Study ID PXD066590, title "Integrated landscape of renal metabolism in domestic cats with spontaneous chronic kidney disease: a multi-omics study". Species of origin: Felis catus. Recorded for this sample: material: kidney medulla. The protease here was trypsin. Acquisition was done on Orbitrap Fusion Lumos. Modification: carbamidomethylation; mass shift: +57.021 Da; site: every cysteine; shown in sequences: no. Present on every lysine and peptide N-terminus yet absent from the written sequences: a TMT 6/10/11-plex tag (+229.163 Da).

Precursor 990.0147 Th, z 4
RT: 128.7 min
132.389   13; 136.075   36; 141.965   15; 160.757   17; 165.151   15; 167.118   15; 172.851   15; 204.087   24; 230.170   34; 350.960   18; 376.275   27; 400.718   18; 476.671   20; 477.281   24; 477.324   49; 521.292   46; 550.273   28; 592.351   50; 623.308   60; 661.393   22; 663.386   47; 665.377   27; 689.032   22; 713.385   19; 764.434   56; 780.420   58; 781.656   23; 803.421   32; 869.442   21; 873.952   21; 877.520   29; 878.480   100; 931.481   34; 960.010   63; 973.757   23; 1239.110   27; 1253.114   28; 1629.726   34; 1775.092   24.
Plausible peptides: {"QYPANQGQEVEYLVTGTHPYPPGPGVALTADTK": "90%"}
Chemical formula: C173[13C]8H276N42[15N]2O55
Theoretical neutral mass: 3956.0362 Da
Precursor mass error: -1.6 ppm
Explained intensity: 38%
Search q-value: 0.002
Protein match: Pleiotropic regulator 1 (PLRG1, A0ABI7Z1P8)
Protein's organism: Felis catus
Measured neutral mass: 3956.030 Da
Fragment assignments: 376.275: y1 +K | 477.324: y2 +T | 592.351: y3 +D | 663.386: y4 +A | 764.434: y5 +T | 877.520: y6 +L | 521.292: b2 +QY | 803.421: b5 +PAN | 931.481: b6 +Q | 1253.114: b20(2+) | 136.075: imm(Y) | 230.170: intact tag